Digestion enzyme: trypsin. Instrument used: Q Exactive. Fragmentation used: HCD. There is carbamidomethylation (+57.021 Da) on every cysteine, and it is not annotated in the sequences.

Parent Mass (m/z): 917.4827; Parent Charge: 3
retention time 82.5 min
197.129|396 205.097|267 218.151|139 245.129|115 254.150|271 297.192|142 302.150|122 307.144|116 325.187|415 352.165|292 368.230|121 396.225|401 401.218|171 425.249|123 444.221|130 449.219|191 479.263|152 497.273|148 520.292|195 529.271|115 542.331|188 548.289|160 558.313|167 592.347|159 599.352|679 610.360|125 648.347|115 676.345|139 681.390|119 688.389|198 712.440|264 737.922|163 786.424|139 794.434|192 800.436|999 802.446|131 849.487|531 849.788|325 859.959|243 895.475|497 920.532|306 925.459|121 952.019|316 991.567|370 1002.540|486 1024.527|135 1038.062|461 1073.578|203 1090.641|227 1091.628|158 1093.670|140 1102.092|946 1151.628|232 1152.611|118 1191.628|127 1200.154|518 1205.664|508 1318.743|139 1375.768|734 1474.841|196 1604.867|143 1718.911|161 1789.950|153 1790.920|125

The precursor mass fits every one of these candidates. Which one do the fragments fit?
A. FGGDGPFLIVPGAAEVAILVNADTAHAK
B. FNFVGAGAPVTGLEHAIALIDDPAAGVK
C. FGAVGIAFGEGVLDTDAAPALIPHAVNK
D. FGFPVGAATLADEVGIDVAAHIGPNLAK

Candidate D. In terms of matched b and y ions, the counts are 2 for A, 1 for B, 1 for C and 32 for D.

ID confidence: fairly high
Explained peaks:
  197.129 int(PV)
  205.097 b2
  218.151 y2
  245.129 int(FP)
  254.150 int(PVG)
  302.150 int(GFP)
  325.187 int(PNL)
  352.165 b3
  396.225 int(PNLA)
  401.218 int(GFPV)
  425.249 y8++
  449.219 b4
  497.273 int(PVGAAT)
  520.292 a5
  542.331 y5
  548.289 b5
  599.352 y6
  648.347 a7
  676.345 b7
  688.389 y14++
  712.440 y7
  737.922 y15++
  800.436 y25+++
  802.446 y16++
  849.487 y8
  859.959 y17++
  895.475 y18++
  920.532 y9
  952.019 y19++
  991.567 y10
  1002.540 y20++
  1038.062 y21++
  1073.578 y22++
  1090.641 y11
  1102.092 y23++
  1151.628 y24++
  1191.628 y25-NH3++
  1200.154 y25++
  1205.664 y12
  1318.743 y13
  1375.768 y14
  1474.841 y15
  1718.911 y17
  1789.950 y18